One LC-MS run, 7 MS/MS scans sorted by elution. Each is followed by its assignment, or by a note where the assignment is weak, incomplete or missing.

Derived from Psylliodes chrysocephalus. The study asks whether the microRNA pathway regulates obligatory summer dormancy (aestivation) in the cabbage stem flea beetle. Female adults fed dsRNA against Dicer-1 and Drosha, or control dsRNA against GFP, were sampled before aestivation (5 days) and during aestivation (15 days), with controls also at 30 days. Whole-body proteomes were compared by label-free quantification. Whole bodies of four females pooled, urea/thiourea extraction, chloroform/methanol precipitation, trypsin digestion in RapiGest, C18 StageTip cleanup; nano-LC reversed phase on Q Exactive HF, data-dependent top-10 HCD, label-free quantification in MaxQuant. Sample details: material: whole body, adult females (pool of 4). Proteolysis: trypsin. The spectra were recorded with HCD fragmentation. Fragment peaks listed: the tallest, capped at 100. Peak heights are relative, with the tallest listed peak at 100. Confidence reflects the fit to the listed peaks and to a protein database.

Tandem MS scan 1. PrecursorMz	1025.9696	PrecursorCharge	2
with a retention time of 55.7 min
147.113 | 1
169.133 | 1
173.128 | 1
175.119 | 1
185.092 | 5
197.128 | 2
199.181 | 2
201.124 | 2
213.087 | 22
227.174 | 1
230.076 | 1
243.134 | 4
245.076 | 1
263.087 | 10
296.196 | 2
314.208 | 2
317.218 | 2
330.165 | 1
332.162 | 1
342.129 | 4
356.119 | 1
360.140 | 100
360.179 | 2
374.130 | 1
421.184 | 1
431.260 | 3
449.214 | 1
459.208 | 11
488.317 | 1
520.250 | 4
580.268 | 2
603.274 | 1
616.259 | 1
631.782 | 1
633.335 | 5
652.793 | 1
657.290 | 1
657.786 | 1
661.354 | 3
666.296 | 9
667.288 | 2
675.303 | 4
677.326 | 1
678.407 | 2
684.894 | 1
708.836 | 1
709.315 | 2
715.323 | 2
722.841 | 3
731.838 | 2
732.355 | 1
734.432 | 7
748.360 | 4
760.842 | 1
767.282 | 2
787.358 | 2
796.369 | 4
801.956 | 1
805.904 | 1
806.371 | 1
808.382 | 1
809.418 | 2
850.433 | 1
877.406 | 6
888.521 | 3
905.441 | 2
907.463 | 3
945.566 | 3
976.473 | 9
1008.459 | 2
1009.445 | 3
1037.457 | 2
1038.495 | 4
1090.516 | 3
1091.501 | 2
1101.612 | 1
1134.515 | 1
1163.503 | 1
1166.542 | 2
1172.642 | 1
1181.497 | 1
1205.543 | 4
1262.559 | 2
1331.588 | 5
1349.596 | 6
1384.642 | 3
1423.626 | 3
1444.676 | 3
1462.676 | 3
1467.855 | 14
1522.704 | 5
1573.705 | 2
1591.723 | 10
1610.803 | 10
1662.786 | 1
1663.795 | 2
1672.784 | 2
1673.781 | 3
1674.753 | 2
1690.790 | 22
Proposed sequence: APHDVIDEVNDGSIEVPDE selected as M+1
Confidence in the match: very strong
Modified residues: none
Fragment matches: 360.140 (y3), 213.087 (PD internal), 1690.790 (b16), 459.208 (y4), 263.087 (y2), 1591.723 (b15), 666.296 (b13-H2O^2), 976.473 (b9), 1349.596 (b13), 877.406 (b8), 185.092 (PD-CO internal), 633.335 (b6), 1331.588 (b13-H2O), 796.369 (b15^2), 675.303 (b13^2), 342.129 (y3-H2O), 748.360 (b7), 1205.543 (b11), 520.250 (b5), 243.134 (IE internal), 1673.781 (b16-H2O iso1), 1462.676 (b14), 722.841 (b14-H2O^2), 1090.516 (b10), 1444.676 (b14-H2O), 201.124 (SI internal), 197.128 (VP internal), 1672.784 (b16-H2O), 1262.559 (b12), 787.358 (b15-H2O^2), 1663.795 (a16 iso1), 731.838 (b14^2), 1573.705 (b15-H2O), 631.782 (b12^2), 245.076 (y2-H2O), 1662.786 (a16), 603.274 (b11^2), 421.184 (b4), 374.130 (NDGS internal), 677.326 (PHDVID internal), 173.128 (SI-CO internal), 230.076 (ND internal), 169.133 (VP-CO internal), 330.165 (SIE internal), 449.214 (PHDV internal)

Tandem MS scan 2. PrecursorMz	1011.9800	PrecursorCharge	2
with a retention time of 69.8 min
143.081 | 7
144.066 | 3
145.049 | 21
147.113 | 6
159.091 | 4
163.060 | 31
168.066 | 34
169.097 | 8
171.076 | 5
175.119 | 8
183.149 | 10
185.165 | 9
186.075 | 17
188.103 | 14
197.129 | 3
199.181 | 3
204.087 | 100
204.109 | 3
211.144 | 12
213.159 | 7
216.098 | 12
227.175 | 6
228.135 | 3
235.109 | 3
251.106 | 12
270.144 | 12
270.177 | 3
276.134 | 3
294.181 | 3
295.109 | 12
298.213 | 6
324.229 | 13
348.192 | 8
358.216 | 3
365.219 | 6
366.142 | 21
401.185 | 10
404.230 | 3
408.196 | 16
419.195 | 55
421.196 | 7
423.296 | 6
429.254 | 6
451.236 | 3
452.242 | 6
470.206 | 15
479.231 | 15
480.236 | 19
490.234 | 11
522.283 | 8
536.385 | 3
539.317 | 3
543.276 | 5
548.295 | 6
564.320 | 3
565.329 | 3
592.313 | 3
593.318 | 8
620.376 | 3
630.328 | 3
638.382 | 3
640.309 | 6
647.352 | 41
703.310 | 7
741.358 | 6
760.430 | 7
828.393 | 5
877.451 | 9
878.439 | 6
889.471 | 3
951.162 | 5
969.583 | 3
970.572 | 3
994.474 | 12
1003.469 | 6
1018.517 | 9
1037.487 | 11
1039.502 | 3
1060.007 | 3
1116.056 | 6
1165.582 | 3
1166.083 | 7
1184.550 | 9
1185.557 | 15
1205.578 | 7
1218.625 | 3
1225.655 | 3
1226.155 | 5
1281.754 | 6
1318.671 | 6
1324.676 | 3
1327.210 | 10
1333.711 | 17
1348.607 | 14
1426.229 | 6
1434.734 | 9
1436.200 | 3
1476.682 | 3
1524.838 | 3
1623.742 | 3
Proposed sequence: VLGEFQ[Deamidated]YFC[Carbamidomethyl]GATMLTQR selected as M+1
Confidence in the match: very weak
Could also be: VLGEFQYFC[Carbamidomethyl]GATMLTQ[Deamidated]R selected as M+1 - very weak
Fragment matches under the best match: 1185.557 (y10 iso1), 1037.487 (y9), 185.165 (a2), 1184.550 (y10), 877.451 (y8), 175.119 (y1), 213.159 (b2), 404.230 (y3), 630.328 (y5-H2O), 1476.682 (y12), 1623.742 (y13), 270.177 (b3)

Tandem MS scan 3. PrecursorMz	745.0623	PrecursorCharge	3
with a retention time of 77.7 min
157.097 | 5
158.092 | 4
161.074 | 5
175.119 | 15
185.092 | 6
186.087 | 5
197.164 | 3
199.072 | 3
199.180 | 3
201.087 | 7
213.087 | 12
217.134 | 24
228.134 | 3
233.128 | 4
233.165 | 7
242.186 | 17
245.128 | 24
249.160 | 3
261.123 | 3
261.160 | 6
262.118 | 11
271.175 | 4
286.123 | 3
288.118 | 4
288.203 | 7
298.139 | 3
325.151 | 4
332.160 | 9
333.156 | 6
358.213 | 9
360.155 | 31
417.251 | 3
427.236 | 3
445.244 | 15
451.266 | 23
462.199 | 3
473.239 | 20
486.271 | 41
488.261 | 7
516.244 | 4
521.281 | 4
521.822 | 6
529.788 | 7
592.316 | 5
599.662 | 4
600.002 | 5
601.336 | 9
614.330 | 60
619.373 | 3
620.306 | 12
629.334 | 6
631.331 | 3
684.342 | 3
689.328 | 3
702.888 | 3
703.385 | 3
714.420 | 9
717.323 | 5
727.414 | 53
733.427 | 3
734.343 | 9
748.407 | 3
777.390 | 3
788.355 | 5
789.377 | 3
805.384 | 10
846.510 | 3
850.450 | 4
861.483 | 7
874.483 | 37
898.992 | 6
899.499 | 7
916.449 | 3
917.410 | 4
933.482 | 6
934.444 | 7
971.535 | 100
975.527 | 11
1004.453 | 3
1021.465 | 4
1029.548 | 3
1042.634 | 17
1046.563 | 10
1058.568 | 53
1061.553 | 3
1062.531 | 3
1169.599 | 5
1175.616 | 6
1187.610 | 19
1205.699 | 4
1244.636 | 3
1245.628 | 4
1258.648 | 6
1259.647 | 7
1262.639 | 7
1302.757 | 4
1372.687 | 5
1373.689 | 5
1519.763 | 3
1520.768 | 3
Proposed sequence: none found

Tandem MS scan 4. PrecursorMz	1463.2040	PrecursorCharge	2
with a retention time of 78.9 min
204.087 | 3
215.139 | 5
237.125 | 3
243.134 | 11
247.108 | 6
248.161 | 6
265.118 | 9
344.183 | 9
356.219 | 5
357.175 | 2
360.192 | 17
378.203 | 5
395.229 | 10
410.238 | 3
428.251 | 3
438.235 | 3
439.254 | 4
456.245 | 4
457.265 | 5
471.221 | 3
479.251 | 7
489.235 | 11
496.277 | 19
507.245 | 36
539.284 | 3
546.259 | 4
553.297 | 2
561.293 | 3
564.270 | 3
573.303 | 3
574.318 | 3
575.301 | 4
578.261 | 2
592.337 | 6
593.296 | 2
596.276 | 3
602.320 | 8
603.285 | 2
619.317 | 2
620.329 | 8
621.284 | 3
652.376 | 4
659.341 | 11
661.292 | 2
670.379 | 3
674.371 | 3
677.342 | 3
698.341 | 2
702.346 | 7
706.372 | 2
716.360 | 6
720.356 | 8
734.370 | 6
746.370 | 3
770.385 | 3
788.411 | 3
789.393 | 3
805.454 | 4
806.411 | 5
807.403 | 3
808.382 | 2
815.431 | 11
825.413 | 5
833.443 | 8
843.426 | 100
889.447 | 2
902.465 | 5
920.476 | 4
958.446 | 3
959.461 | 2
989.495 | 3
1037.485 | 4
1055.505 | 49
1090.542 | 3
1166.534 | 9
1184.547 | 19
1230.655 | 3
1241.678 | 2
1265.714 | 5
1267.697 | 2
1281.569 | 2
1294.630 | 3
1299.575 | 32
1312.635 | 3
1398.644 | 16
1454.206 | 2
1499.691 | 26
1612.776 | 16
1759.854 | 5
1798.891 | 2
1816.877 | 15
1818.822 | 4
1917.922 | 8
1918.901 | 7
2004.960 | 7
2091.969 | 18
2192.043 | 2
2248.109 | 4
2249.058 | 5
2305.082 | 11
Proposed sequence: YTIEIGGVSSTGFLTVDEPDPSYTFTK selected as M+1
Confidence in the match: very strong
Modified residues: none
Fragment matches: 843.426 (y7), 1055.505 (y9), 507.245 (b4), 1299.575 (y11), 1499.691 (y13), 1184.547 (y10), 496.277 (y4), 2091.969 (y19), 360.192 (b3-H2O), 1612.776 (y14), 1398.644 (y12), 1816.877 (y16), 2305.082 (y22), 243.134 (IE internal), 489.235 (b4-H2O), 815.431 (b8-H2O), 659.341 (y5), 395.229 (y3), 265.118 (b2), 1166.534 (y10-H2O), 344.183 (TIE internal), 620.329 (b5), 833.443 (b8), 602.320 (b5-H2O), 1917.922 (y17), 2004.960 (y18), 479.251 (y4-NH3), 716.360 (b7-H2O), 734.370 (b7), 592.337 (a5), 248.161 (y2), 247.108 (b2-H2O), 1759.854 (y15), 378.203 (b3), 902.465 (b9-H2O), 356.219 (IEI internal), 457.265 (TIEI internal), 825.413 (y7-H2O), 215.139 (TI internal), 920.476 (b9), 1037.485 (y9-H2O), 1312.635 (b13), 237.125 (a2), 958.446 (y8), 1090.542 (b11-H2O), 746.370 (y6), 989.495 (b10-H2O), 1294.630 (b13-H2O), 596.276 (PSYTF internal), 959.461 (y17^2), 357.175 (EIGG internal), 1454.206 (p-NH3^2), 1281.569 (y11-H2O)

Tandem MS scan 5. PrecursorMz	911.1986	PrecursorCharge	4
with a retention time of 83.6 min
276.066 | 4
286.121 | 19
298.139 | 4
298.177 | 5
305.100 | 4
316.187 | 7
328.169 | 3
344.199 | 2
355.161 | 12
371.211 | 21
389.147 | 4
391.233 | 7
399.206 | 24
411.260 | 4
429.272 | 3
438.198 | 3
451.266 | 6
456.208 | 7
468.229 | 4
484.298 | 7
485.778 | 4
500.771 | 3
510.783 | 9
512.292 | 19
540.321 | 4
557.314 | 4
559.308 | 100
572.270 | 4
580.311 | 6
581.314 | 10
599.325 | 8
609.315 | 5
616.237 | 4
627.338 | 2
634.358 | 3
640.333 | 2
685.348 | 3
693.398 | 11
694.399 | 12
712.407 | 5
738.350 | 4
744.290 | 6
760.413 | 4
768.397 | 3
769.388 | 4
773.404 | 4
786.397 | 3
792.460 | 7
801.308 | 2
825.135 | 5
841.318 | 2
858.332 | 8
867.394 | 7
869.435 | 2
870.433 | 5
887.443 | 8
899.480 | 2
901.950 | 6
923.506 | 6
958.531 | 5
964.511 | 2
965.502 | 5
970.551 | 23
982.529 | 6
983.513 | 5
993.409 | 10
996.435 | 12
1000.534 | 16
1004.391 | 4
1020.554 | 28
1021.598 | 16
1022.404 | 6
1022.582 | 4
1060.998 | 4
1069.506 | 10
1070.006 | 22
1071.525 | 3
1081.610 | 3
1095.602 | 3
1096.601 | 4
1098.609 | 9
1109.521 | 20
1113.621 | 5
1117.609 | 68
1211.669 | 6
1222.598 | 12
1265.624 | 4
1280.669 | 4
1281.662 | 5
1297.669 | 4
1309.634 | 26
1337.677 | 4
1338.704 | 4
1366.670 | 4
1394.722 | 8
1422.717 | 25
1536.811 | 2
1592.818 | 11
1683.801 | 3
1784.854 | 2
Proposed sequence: TITLSEQNLIDC[Carbamidomethyl]LPQETC[Carbamidomethyl]QGGYPPMVLEYLR selected as M+3
Confidence in the match: very strong
Modified residues: carbamidomethylation on C12 and carbamidomethylation on C18
Fragment matches: 559.308 (y9^2), 1117.609 (y9), 1020.554 (y8), 1070.006 (y18^2 iso1), 1000.534 (b9), 694.399 (y5 iso1), 355.161 (PQE internal), 693.398 (y5), 1069.506 (y18^2), 581.314 (y4 iso1), 510.783 (y8^2), 887.443 (b8), 1394.722 (y12), 456.208 (PQET internal), 316.187 (b3), 792.460 (y6), 923.506 (y7), 982.529 (b9-H2O), 580.311 (y4), 451.266 (y3), 983.513 (b9-NH3), 870.433 (b8-NH3), 1281.662 (y10 iso1), 1113.621 (b10), 298.177 (b3-H2O), 1337.677 (y11), 1280.669 (y10), 1060.998 (y18-NH3^2), 1096.601 (b10-NH3), 276.066 (DC[Carbamidomethyl] internal), 389.147 (IDC[Carbamidomethyl] internal), 411.260 (b4-H2O), 773.404 (b7), 616.237 (PQETC[Carbamidomethyl] internal), 429.272 (b4), 1095.602 (b10-H2O), 328.169 (PMV internal), 627.338 (b6-H2O), 344.199 (MVL internal), 869.435 (b8-H2O)

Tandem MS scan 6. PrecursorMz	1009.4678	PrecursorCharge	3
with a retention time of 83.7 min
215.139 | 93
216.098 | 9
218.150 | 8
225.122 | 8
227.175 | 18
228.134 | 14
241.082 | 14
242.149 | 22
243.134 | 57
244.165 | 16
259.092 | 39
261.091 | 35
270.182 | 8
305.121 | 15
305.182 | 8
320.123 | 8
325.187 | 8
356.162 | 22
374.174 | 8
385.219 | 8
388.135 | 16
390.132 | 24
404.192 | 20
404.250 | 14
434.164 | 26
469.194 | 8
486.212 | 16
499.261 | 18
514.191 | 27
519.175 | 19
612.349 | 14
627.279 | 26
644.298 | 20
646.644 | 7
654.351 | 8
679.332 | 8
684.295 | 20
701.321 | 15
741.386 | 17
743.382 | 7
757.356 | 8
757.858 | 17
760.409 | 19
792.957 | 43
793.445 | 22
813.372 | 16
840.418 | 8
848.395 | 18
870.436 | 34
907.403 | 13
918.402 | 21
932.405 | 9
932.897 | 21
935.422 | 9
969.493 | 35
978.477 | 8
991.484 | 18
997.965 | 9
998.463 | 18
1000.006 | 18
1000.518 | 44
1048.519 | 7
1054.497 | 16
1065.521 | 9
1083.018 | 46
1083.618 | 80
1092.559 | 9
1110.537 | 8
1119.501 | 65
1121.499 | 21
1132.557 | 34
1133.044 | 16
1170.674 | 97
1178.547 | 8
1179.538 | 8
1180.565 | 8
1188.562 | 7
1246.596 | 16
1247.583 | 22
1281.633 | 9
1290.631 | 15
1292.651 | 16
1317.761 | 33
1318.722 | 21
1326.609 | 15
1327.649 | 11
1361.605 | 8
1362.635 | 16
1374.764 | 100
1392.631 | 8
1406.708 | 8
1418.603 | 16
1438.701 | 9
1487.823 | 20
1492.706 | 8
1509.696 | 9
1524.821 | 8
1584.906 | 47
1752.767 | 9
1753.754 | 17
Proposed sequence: EIMEEEVGLLQEDFDN[Deamidated]YVEELNHTK selected as M+2
Confidence in the match: strong
Modified residues: deamidation on N16
Fragment matches: 215.139 (a2), 243.134 (b2), 1083.018 (y18^2), 969.493 (y8), 1132.557 (y9), 870.436 (y7), 390.132 (MEE internal), 1247.583 (y10), 356.162 (b3-H2O), 932.897 (y15-NH3^2), 519.175 (MEEE internal), 998.463 (y16^2 iso1), 499.261 (y4), 741.386 (y6), 1753.754 (y14), 388.135 (EEE internal), 1054.497 (y17^2), 1362.635 (y11), 612.349 (y5), 932.405 (y15-H2O^2), 997.965 (y16^2), 1509.696 (y12), 225.122 (b2-H2O), 374.174 (b3), 385.219 (y3), 270.182 (VGL internal), 1188.562 (y20-NH3^2)

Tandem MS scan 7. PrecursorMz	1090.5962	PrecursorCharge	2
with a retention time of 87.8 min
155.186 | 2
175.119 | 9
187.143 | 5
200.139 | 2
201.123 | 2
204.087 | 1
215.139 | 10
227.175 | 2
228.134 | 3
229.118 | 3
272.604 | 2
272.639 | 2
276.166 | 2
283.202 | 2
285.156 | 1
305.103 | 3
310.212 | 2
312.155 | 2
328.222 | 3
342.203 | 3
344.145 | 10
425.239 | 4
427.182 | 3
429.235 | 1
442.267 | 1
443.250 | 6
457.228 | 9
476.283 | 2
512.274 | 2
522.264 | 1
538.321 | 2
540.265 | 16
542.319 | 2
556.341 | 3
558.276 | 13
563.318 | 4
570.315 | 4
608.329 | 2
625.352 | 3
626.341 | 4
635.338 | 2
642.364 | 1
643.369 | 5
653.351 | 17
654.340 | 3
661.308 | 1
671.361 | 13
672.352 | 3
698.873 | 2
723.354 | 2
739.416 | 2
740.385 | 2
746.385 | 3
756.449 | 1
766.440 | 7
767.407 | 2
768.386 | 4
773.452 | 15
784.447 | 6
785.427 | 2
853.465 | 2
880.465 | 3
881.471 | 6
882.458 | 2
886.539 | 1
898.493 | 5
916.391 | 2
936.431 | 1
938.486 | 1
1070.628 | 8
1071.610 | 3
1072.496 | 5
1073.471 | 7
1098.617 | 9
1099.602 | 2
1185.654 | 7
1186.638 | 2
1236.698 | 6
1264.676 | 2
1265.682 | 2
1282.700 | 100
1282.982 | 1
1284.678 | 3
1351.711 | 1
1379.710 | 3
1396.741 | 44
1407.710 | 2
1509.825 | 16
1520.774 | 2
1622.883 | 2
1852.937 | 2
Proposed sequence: TLLDDLLNPSPS[Formyl]LPLSSITR
Confidence in the match: weak
Could also be: TLLDDLLNPS[Formyl]PSLPLSSITR - very weak
Same sequence; the site is what is uncertain.
Fragment matches under the best match: 1282.700 (y12), 1396.741 (y13), 653.351 (b6-H2O), 1509.825 (y14), 540.265 (b5-H2O), 773.452 (y7), 671.361 (b6), 558.276 (b5), 215.139 (b2), 344.145 (LDD internal), 1098.617 (y10), 175.119 (y1), 457.228 (LLDD internal), 766.440 (b7-H2O), 1185.654 (y11), 784.447 (b7), 443.250 (b4), 881.471 (b8-NH3), 187.143 (a2), 643.369 (a6), 898.493 (b8), 425.239 (b4-H2O), 563.318 (y5), 328.222 (b3), 880.465 (b8-H2O), 342.203 (LLD internal), 1379.710 (y13-NH3), 229.118 (LD internal), 228.134 (LN internal), 1265.682 (y12-NH3), 201.123 (LS internal), 310.212 (b3-H2O), 476.283 (y4), 200.139 (LN-CO internal), 276.166 (y2), 227.175 (LL internal), 1264.676 (y12-H2O), 698.873 (y13^2), 1852.937 (y17), 756.449 (a7), 886.539 (y8)